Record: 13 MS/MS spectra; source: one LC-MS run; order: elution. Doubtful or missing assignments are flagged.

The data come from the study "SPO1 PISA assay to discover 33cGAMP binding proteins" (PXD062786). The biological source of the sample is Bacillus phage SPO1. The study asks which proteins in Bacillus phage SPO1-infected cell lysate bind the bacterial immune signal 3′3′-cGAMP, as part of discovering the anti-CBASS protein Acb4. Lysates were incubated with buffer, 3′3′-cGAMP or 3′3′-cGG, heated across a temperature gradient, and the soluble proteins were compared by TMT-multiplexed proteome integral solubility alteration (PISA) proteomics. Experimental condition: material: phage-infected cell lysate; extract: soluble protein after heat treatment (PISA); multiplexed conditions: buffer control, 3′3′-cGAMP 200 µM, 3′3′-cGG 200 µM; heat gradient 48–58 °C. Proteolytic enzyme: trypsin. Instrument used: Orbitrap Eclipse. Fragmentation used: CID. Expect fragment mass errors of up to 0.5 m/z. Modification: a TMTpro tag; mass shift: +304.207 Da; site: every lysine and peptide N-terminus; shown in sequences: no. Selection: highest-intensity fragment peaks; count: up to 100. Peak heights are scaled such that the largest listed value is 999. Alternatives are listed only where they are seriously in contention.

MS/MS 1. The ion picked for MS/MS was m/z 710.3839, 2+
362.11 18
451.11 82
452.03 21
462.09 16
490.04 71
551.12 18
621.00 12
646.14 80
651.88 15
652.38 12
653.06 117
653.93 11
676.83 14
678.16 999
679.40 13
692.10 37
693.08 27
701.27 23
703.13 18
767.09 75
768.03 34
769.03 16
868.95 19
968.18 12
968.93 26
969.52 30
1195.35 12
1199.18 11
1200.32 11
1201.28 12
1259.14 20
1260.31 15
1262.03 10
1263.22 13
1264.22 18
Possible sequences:
1) M(+15.99)VTDSDK: 99%
Matched peaks:
- 451.11: y1
- 653.06: y3
- 653.93: y3 isotope
- 701.27: p-H2O²⁺
- 767.09: b4
- 768.03: b4 isotope

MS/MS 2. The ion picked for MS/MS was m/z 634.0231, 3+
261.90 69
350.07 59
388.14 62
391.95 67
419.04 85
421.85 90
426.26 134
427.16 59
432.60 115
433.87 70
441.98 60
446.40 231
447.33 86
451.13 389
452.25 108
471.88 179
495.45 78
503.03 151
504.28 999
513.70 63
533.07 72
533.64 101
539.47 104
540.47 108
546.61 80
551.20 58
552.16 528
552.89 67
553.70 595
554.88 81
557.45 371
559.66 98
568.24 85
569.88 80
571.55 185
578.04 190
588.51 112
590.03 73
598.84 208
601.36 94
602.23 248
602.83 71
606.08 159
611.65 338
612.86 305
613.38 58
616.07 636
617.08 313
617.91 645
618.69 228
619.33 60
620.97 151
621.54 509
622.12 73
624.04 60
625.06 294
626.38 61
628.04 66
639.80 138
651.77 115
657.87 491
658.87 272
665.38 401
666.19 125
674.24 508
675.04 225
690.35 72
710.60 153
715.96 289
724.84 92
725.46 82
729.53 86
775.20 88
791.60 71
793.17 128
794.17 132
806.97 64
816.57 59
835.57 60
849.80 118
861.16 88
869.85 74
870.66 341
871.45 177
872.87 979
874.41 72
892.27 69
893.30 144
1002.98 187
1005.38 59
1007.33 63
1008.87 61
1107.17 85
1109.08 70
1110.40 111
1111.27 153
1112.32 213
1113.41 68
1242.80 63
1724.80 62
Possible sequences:
1) ESHPHDVQITK at M+1: 65%
2) ESHPHDVQ(+0.98)ITK: 30%
The extra dalton could be deamidation or an isotope peak.
Matched peaks (best match):
- 446.40: b5²⁺ or y5²⁺
- 451.13: y1
- 452.25: y1 isotope
- 503.03: b2-H2O
- 504.28: y6²⁺ or b6²⁺
- 552.16: y2
- 553.70: b7²⁺
- 617.91: b8²⁺
- 621.54: y8²⁺
- 665.38: y3
- 666.19: y3 isotope
- 674.24: b9²⁺
- 715.96: b10-H2O²⁺
- 724.84: b10²⁺
- 793.17: y4
- 892.27: b5

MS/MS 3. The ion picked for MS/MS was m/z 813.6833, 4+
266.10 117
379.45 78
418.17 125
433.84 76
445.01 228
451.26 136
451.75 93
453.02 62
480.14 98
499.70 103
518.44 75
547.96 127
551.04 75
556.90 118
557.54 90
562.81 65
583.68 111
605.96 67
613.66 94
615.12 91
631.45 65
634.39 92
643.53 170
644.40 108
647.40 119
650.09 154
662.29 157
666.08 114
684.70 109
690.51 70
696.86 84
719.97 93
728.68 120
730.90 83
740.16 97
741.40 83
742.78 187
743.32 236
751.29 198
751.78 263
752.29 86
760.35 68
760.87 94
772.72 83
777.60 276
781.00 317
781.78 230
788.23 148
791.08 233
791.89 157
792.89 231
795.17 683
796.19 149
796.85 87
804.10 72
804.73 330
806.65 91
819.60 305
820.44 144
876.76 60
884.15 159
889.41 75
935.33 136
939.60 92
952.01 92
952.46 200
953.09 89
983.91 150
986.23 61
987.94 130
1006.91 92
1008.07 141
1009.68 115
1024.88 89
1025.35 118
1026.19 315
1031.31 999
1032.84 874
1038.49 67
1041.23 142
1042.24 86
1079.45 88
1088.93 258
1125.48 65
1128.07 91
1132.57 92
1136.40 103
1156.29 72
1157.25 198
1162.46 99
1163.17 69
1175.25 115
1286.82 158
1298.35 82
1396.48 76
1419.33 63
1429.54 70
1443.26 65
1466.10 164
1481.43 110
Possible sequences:
1) EEVVQGQTTAHQPQEGDDNKK at M+1: 99%
Matched peaks:
- 451.26: y1
- 556.90: y4²⁺
- 634.39: a3
- 662.29: b3
- 742.78: b11²⁺
- 788.23: y16³⁺
- 884.15: y10²⁺
- 889.41: b5
- 952.46: y11²⁺
- 983.91: b15²⁺
- 987.94: y12²⁺
- 1038.49: y13²⁺
- 1088.93: y14²⁺

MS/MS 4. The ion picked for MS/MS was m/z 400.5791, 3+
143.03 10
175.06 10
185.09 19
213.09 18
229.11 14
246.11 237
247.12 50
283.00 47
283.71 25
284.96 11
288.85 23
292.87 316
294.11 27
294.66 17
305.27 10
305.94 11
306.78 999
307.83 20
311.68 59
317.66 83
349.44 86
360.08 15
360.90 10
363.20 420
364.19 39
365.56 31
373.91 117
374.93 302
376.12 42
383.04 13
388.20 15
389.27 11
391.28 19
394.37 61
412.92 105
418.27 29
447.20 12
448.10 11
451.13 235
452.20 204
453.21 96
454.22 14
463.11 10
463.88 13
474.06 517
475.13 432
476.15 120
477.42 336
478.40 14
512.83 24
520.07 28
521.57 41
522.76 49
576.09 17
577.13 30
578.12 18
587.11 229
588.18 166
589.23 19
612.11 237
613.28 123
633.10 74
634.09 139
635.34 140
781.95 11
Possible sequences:
1) IGHIVEAR at M+1: 99%
Matched peaks:
- 246.11: y2
- 306.78: b3²⁺
- 363.20: b4²⁺
- 374.93: y3
- 376.12: y3 isotope
- 394.37: p-H2O³⁺
- 412.92: b5²⁺
- 418.27: b1
- 474.06: y4
- 477.42: b6²⁺
- 512.83: b7²⁺
- 587.11: y5
- 612.11: b3
- 613.28: b3 isotope

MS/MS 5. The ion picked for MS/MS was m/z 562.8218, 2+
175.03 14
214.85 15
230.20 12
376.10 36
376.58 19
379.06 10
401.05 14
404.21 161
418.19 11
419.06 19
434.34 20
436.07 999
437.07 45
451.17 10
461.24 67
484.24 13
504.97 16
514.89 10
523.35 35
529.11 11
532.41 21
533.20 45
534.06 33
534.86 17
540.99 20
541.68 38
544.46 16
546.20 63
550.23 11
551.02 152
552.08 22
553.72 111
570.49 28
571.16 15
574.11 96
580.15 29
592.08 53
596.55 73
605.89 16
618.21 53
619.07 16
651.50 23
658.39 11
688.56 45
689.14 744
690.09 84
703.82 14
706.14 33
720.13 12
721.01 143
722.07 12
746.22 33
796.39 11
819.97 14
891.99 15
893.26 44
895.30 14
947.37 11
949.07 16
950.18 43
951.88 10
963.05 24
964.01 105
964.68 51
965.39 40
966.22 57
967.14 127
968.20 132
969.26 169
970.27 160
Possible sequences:
1) VGIN(+0.98)GFGR: 99%
Matched peaks:
- 376.10: a1
- 404.21: b1
- 436.07: y4
- 437.07: y4 isotope
- 461.24: b2
- 546.20: a3
- 551.02: y5
- 552.08: y5 isotope
- 553.72: p-H2O²⁺
- 574.11: b3
- 689.14: b4
- 690.09: b4 isotope
- 721.01: y7
- 722.07: y7 isotope
- 746.22: b5
- 893.26: b6
- 950.18: b7

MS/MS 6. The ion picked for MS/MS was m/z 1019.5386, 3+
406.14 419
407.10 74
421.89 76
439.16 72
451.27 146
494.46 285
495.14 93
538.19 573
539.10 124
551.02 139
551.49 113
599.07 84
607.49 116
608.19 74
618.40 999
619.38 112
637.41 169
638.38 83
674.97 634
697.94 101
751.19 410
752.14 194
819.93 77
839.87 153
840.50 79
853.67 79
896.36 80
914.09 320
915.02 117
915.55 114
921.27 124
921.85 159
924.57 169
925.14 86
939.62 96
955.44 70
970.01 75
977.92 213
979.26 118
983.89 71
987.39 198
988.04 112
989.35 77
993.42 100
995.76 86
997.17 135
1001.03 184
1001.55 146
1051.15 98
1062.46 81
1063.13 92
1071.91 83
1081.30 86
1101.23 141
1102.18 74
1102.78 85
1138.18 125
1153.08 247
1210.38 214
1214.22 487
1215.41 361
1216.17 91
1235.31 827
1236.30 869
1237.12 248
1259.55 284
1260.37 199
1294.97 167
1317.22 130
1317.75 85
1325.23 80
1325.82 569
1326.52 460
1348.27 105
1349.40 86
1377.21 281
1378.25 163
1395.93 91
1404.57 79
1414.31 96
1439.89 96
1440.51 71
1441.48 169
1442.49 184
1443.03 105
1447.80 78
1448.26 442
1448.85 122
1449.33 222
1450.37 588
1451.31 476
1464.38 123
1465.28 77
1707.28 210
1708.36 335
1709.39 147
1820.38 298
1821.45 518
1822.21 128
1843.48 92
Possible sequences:
1) TPENNQIIYSQDIPSHYNVSK at M+1: 95%
Matched peaks:
- 406.14: b1
- 407.10: b1 isotope
- 451.27: y1
- 538.19: y2
- 539.10: y2 isotope
- 618.40: y8²⁺
- 674.97: y9²⁺
- 751.19: y4
- 752.14: y4 isotope
- 839.87: y12²⁺
- 896.36: y5-H2O
- 914.09: y5
- 915.02: y5 isotope
- 921.27: y13²⁺
- 977.92: y14²⁺
- 988.04: b6
- 1051.15: y6
- 1062.46: b16-H2O²⁺
- 1101.23: b7
- 1102.18: b7 isotope
- 1138.18: y7
- 1153.08: b17²⁺
- 1214.22: b8
- 1215.41: b8 isotope
- 1235.31: y8
- 1259.55: b19²⁺
- 1325.82: y20²⁺
- 1348.27: y9
- 1349.40: y9 isotope
- 1464.38: b10
- 1465.28: b10 isotope

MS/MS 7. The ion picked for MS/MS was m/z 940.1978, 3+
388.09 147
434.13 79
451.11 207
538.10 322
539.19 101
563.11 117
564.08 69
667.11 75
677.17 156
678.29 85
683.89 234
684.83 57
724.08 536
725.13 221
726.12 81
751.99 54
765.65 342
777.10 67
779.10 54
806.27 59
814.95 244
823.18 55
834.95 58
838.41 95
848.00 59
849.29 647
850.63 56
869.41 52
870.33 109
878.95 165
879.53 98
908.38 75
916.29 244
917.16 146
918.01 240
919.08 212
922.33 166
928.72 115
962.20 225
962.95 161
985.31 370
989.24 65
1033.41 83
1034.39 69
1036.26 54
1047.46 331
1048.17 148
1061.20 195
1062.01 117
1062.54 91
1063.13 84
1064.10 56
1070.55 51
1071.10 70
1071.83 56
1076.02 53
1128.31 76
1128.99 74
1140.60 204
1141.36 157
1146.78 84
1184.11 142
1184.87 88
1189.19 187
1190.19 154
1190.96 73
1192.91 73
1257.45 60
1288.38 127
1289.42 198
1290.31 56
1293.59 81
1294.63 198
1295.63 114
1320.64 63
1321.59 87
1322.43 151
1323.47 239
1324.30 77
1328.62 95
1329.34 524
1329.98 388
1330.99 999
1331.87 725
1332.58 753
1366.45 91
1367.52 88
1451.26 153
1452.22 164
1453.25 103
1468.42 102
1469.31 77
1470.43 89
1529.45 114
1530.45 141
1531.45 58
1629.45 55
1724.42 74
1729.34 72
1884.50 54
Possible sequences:
1) EENGDIVQVYKPIGESK at M+1: 99%
Matched peaks:
- 451.11: y1
- 538.10: y2
- 539.19: y2 isotope
- 563.11: b2
- 667.11: y3
- 677.17: b3
- 678.29: b3 isotope
- 683.89: y7²⁺
- 724.08: y4
- 725.13: y4 isotope
- 765.65: y8²⁺
- 814.95: y9²⁺
- 849.29: b5
- 878.95: y10²⁺
- 916.29: y6-H2O
- 917.16: y6-H2O isotope
- 928.72: y11²⁺
- 962.20: b6
- 985.31: y12²⁺
- 1033.41: y13-H2O²⁺ or a7
- 1047.46: b13²⁺
- 1061.20: b7
- 1062.01: b7 isotope
- 1071.10: y14²⁺
- 1076.02: b14²⁺
- 1140.60: b15²⁺
- 1184.11: b16²⁺
- 1189.19: b8
- 1190.19: b8 isotope
- 1288.38: b9
- 1366.45: y7
- 1367.52: y7 isotope

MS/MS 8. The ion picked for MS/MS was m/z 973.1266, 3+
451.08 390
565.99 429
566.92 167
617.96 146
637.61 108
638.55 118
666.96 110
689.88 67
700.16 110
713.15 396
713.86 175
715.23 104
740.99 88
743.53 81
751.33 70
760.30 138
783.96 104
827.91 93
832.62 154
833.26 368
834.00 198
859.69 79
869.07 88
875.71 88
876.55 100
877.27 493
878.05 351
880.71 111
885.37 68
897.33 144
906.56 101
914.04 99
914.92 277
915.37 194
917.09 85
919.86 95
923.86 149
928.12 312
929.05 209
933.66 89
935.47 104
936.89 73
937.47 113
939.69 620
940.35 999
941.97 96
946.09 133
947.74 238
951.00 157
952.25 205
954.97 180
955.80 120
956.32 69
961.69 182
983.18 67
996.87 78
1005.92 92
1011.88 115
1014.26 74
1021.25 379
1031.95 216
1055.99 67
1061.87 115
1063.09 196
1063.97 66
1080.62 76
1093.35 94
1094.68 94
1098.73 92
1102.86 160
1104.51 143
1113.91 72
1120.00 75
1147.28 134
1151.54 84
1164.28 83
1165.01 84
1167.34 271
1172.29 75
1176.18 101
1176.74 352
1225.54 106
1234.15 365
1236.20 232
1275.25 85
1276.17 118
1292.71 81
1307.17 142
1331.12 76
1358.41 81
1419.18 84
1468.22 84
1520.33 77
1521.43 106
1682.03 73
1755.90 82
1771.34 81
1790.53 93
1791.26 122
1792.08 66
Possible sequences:
1) GETFDQYEGSTYATGEYFDK at M+1: 90%
Matched peaks:
- 451.08: y1
- 565.99: y2
- 566.92: y2 isotope
- 713.15: y3
- 751.33: b11-H2O²⁺
- 760.30: b11²⁺
- 877.27: b13²⁺
- 928.12: b14²⁺
- 956.32: b15²⁺
- 1011.88: b16-H2O²⁺
- 1021.25: b16²⁺
- 1031.95: y15²⁺
- 1093.35: b17-H2O²⁺
- 1176.18: b18²⁺
- 1234.15: y8

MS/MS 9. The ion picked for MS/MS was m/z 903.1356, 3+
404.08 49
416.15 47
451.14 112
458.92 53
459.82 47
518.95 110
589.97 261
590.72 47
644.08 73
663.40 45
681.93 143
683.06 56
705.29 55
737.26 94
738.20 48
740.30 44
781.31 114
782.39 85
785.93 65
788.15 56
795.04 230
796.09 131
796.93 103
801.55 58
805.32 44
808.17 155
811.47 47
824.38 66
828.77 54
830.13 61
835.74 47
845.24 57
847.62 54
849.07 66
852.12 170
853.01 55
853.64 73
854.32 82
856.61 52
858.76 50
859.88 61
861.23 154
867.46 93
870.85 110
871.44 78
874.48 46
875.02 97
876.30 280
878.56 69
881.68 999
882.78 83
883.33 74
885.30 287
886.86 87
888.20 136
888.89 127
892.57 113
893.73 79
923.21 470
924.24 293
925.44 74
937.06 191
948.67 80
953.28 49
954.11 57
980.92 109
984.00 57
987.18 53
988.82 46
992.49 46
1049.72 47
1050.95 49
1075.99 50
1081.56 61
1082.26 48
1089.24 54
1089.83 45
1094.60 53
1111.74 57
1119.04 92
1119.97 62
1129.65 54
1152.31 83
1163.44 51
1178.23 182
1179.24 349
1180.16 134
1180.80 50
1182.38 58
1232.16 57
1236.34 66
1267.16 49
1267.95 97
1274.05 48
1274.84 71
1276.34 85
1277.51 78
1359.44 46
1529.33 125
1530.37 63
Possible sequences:
1) VDYIQPVDM(+15.99)FPQTAHVEAVAR at M+1: 98%
Matched peaks:
- 404.08: b1
- 518.95: b2
- 589.97: y11²⁺
- 644.08: y6
- 681.93: b3
- 683.06: b3 isotope
- 781.31: y7
- 795.04: b4
- 796.09: b4 isotope
- 852.12: y8
- 853.01: y8 isotope
- 892.57: y16²⁺
- 923.21: b5
- 924.24: b5 isotope
- 953.28: y9
- 1152.31: y20²⁺
- 1178.23: y11

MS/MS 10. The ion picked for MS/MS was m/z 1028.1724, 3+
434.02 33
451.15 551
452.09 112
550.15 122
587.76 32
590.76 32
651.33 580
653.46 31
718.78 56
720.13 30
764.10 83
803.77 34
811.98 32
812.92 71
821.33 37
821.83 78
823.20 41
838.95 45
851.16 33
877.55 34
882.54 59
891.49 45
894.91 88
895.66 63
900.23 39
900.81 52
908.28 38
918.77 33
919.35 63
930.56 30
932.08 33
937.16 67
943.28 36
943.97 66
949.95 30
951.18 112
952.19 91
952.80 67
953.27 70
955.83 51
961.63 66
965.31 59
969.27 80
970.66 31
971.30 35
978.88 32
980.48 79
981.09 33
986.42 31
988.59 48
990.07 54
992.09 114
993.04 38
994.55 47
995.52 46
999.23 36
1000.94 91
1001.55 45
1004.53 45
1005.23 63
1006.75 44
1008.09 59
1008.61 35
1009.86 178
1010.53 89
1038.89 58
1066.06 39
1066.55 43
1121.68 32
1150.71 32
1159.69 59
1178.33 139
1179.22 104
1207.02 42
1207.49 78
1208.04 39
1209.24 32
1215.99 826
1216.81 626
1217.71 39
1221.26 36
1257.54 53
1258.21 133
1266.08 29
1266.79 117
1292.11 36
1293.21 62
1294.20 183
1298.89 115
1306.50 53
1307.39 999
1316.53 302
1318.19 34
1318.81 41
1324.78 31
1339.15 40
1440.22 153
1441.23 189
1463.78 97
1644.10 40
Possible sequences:
1) EQNFQNLDFGM(+15.99)NNSEDNITVK at M+1: 80%
2) EQNFQNLDFGM(+15.99)NNSEDN(+0.98)ITVK: 10%
The extra dalton could be deamidation or an isotope peak.
Matched peaks (best match):
- 451.15: y1
- 452.09: y1 isotope
- 550.15: y2
- 651.33: y3
- 764.10: y4
- 821.33: y12²⁺
- 823.20: b4
- 894.91: y13²⁺
- 951.18: b5
- 1178.33: b7
- 1179.22: b7 isotope
- 1215.99: b18²⁺
- 1266.79: b19²⁺
- 1316.53: b20²⁺
- 1440.22: b9

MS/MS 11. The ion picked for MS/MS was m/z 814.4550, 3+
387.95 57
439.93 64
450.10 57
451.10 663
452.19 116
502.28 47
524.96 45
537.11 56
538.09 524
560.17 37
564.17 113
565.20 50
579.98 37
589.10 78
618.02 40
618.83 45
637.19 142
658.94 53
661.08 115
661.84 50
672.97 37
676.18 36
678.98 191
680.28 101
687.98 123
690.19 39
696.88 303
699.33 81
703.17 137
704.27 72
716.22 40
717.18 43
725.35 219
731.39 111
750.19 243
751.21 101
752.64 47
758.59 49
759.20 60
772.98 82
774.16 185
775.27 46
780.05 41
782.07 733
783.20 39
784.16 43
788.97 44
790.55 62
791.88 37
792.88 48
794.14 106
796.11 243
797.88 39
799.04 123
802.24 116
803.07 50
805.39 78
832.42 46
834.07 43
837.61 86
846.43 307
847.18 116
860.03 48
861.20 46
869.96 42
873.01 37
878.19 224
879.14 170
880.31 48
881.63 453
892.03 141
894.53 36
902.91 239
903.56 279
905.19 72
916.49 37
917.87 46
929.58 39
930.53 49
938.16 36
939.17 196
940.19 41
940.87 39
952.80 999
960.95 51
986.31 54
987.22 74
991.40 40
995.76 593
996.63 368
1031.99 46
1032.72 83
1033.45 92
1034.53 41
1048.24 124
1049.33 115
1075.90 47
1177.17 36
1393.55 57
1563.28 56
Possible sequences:
1) ALTIAGSDSSGGAGIQADLK at M+1: 99%
Matched peaks:
- 451.10: y1
- 452.19: y1 isotope
- 564.17: y2
- 565.20: y2 isotope
- 678.98: y3
- 696.88: b13²⁺
- 703.17: b4
- 725.35: b14²⁺
- 750.19: y4
- 751.21: y4 isotope
- 774.16: b5
- 775.27: b5 isotope
- 782.07: b15²⁺
- 796.11: y14-H2O²⁺
- 846.43: b16²⁺
- 878.19: y5
- 881.63: b17²⁺
- 939.17: b18²⁺
- 991.40: y6
- 995.76: b19²⁺
- 1032.72: y19²⁺
- 1048.24: y7

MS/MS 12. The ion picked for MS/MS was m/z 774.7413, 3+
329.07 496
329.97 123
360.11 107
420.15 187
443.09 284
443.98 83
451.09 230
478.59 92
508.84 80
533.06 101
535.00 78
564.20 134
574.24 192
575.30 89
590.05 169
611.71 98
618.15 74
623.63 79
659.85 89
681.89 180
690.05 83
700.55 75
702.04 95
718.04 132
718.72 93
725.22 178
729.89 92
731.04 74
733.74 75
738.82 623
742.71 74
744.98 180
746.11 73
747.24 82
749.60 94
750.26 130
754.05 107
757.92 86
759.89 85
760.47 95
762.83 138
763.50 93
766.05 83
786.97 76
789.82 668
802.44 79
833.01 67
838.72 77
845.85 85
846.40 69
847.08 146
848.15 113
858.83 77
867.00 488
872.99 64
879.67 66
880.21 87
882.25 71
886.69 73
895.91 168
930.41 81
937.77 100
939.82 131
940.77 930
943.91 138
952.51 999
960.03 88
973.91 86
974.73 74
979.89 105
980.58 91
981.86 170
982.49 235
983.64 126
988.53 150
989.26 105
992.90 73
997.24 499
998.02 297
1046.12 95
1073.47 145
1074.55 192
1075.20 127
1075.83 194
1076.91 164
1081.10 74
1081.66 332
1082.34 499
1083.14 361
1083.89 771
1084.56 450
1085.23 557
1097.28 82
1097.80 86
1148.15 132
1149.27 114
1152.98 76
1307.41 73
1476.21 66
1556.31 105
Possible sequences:
1) LLSEEEAASQIQQFNPGR at M+1: 85%
Matched peaks:
- 329.07: y3
- 443.09: y4
- 443.98: y4 isotope
- 623.63: y11²⁺
- 681.89: b10²⁺
- 738.82: b11²⁺
- 802.44: b12²⁺
- 846.40: y7
- 895.91: y16²⁺
- 952.51: y17²⁺
- 997.24: b15²⁺
- 1074.55: b17²⁺

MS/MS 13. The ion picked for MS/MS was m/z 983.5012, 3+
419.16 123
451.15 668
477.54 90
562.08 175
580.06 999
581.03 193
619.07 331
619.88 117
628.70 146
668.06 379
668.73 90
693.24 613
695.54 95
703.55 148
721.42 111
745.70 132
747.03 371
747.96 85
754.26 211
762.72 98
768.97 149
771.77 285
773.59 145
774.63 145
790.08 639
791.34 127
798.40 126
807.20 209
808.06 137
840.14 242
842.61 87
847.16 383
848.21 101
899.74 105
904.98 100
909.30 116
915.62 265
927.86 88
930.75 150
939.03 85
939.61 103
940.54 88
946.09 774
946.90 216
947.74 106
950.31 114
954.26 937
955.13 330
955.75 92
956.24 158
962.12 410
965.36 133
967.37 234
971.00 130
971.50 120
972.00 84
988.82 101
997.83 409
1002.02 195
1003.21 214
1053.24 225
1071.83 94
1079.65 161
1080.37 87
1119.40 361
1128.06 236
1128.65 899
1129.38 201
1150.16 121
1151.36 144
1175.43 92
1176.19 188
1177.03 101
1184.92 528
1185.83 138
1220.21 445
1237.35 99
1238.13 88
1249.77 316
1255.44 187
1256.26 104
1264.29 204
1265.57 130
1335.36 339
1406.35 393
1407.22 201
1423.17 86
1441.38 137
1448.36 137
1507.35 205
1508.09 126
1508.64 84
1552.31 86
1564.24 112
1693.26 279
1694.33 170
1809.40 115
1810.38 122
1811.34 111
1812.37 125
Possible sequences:
1) NEEIGVGFNAATGEW(+15.99)VNM(+15.99)IEK: 85%
Matched peaks:
- 419.16: b1
- 451.15: y1
- 477.54: y5²⁺
- 562.08: y2-H2O
- 580.06: y2
- 581.03: y2 isotope
- 668.06: b10²⁺
- 693.24: y3
- 703.55: b11²⁺
- 754.26: b12²⁺
- 771.77: y10²⁺
- 790.08: b4
- 807.20: y11²⁺
- 840.14: y4
- 842.61: y12²⁺
- 847.16: b5 or b14²⁺
- 899.74: y13²⁺
- 946.09: b6
- 946.90: b6 isotope
- 954.26: y5
- 955.13: y5 isotope
- 988.82: b16-H2O²⁺
- 997.83: b16²⁺
- 1002.02: y15²⁺
- 1003.21: b7
- 1053.24: y6
- 1079.65: y17²⁺
- 1119.40: b18-H2O²⁺
- 1128.65: b18²⁺
- 1150.16: b8
- 1184.92: b19²⁺
- 1237.35: y7-H2O
- 1249.77: b20²⁺
- 1255.44: y7
- 1256.26: y7 isotope
- 1264.29: b9
- 1265.57: y20²⁺
- 1335.36: b10
- 1406.35: b11
- 1407.22: b11 isotope
- 1441.38: y9
- 1507.35: b12